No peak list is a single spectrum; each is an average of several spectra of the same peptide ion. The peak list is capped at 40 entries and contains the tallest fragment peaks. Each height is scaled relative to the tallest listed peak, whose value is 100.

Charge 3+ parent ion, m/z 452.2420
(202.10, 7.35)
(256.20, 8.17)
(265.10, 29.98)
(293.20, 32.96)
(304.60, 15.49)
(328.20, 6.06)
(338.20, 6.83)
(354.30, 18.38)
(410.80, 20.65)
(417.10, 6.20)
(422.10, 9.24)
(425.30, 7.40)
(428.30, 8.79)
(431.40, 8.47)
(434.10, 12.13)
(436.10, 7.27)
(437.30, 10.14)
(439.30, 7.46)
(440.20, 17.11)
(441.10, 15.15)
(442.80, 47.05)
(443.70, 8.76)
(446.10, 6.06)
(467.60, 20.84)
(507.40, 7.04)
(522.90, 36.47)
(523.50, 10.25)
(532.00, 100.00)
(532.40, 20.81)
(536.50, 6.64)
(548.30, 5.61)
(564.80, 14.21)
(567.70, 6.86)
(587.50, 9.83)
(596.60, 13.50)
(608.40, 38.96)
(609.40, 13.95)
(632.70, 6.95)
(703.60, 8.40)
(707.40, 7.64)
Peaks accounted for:
ion	m/z
y4^2	256.20
y5 +P	608.40
y5^2	304.60
y6 +V	707.40
y6^2	354.30
y7^2 +I	410.80
y8^2 +I	467.60
y9^2 +E	532.00
y10^2 +E	596.60
b2 +YE	293.20
b3 +E	422.10
y9-H2O^2	522.90
y10-H2O^2	587.50
a2	265.10
a4	507.40
y5 M+1	609.40
Candidate peptides:
* YEEIIVPHAQR (prob. 99%)
PTMs: none | Share of listed intensity explained: 59% | Bonds covered: 7 of 10 | From protein: RQC trigger complex helicase rqt2 (rqt2, O60072) | Residues: 239-249

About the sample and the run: The sample derives from Schizosaccharomyces pombe. Precursors were fragmented using CID. Fragment masses are of low resolution, good to about 0.5 m/z.